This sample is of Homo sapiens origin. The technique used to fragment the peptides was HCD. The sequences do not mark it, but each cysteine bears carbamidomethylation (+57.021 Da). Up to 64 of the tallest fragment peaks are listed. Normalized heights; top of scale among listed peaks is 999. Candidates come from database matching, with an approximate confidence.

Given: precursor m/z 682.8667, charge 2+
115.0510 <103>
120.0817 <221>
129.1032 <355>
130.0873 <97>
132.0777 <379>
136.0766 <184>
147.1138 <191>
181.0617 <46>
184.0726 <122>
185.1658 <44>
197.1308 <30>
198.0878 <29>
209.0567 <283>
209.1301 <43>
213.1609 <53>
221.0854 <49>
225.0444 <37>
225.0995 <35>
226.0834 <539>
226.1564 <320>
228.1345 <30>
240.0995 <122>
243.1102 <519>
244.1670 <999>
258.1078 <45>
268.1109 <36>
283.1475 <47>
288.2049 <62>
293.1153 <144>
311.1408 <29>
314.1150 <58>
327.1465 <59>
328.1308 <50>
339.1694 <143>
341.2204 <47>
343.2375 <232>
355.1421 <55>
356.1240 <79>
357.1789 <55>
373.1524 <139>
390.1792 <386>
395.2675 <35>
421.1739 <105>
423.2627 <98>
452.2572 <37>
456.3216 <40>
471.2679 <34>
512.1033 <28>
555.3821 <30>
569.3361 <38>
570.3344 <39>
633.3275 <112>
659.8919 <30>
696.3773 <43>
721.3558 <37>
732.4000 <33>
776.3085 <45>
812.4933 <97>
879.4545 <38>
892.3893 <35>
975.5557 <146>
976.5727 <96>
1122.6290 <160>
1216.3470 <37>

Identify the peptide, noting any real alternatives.
NQFYEQVLVPK
Assignment confidence: 0.99

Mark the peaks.
147.1138 → y(1)
244.1670 → y(2)
343.2375 → y(3)
456.3216 → y(4)
812.4933 → y(7)
975.5557 → y(8)
1122.6290 → y(9)
243.1102 → b(2)
390.1792 → b(3)
129.1032 → y(1)-H2O
130.0873 → y(1)-NH3
226.1564 → y(2)-H2O
225.0995 → b(2)-H2O
226.0834 → b(2)-NH3
373.1524 → b(3)-NH3
892.3893 → b(7)-NH3
185.1658 → int. VL-CO
197.1308 → int. VP
213.1609 → int. VL
228.1345 → int. QV
240.0995 → int. EQ-H2O
258.1078 → int. EQ
283.1475 → int. FY-CO
293.1153 → int. YE
311.1408 → int. FY
339.1694 → int. EQV-H2O
341.2204 → int. QVL
357.1789 → int. EQV
421.1739 → int. YEQ
120.0817 → imm(F)
136.0766 → imm(Y)

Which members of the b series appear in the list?
b2 and b3.

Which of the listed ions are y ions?
y1, y2, y3, y4, y7, y8 and y9.

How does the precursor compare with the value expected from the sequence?
Since the calculated m/z is 682.8641, the error works out to +3.8 ppm.

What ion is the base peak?
m/z 244.1670 is due to y(2), that is, the last 2 residues (PK), charge 1+.